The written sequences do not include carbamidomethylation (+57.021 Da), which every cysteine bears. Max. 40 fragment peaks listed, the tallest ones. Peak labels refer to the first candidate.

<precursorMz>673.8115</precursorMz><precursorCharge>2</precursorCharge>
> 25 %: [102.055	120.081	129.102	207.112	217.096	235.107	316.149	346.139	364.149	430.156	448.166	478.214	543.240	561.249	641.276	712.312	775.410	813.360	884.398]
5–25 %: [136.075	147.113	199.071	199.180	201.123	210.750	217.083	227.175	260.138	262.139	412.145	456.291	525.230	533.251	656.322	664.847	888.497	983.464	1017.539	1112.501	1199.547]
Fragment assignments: y1 +K 147.113 | y2 +D 262.139 | y4 +SE 478.214 | y5 +Y 641.276 | y6 +A 712.312 | y7 +T 813.360 | y8 +A 884.398 | y9 +V 983.464 | y10 +E 1112.501 | y11 +S 1199.547 | b2 +FS 235.107 | b3 +E 364.149 | y1-H2O 129.102 | b2-H2O 217.096 | b3-H2O 346.139 | a2 207.112 | int. SE-H2O 199.071 | int. SE 217.083 | int. SEV 316.149 | E immonium 102.055 | F immonium 120.081 | Y immonium 136.075
Peptide: FSEVATAYSEDK
Certainty: almost certain, 99%
Next best: none close
Modifications: none
Elemental formula: C59H87N13O23
Mass error: +3.5 ppm
Share of listed intensity explained: 64%
Bonds covered: 10 of 11
From protein: Peptidyl-prolyl cis-trans isomerase (LOC116286359, A0A6P8H001)
Protein positions: 73-84
Order taken from the database: S9-E10

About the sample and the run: In terms of species, the sample is from Actinia fragacea. Sample details: material: nematocysts; extract: SDT buffer protein extract, trypsin digest. The protein sample was treated with trypsin for digestion. Measurements were performed with Q Exactive HF as the instrument.